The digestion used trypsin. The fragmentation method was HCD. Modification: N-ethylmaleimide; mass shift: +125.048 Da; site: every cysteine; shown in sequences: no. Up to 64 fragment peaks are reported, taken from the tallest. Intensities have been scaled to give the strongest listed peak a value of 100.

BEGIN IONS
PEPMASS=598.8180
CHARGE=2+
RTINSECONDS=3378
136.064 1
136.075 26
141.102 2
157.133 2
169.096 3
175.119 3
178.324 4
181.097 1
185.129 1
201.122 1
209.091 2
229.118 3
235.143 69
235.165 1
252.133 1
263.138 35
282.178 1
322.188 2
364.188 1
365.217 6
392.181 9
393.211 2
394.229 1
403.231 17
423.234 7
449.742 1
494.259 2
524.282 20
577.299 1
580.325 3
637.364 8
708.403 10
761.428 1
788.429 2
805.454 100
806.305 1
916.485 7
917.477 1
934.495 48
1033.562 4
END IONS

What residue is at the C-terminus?
The residue is arginine (R).

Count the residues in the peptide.
10 residues in total.

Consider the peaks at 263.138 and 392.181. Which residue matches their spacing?
A gap of 129.043 fits glutamate (E), residue mass 129.043.

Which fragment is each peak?
805.454 [y7] | 235.143 [a2] | 934.495 [y8] | 263.138 [b2] | 136.075 [imm Y] | 524.282 [y4] | 403.231 [y7++] | 708.403 [y6] | 392.181 [b3] | 637.364 [y5] | 423.234 [y3] | 916.485 [y8-H2O] | 1033.562 [y9] | 169.096 [PA internal] | 229.118 [VE internal] | 175.119 [y1] | 322.188 [y2] | 157.133 [AL-CO internal] | 141.102 [PA-CO internal] | 788.429 [y7-NH3] | 394.229 [y7-H2O++] | 201.122 [VE-CO internal] | 364.188 [a3] | 185.129 [AL internal] | 917.477 [y8-NH3] | 282.178 [PAL internal]

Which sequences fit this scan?
YVEPALTTFR
Chance of being right: 99%

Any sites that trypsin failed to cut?
The peptide contains none.

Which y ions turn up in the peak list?
y1, y2, y3, y4, y5, y6, y7, y8 and y9.

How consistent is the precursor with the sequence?
Calculation gives m/z 598.8191, hence an error of -1.9 ppm.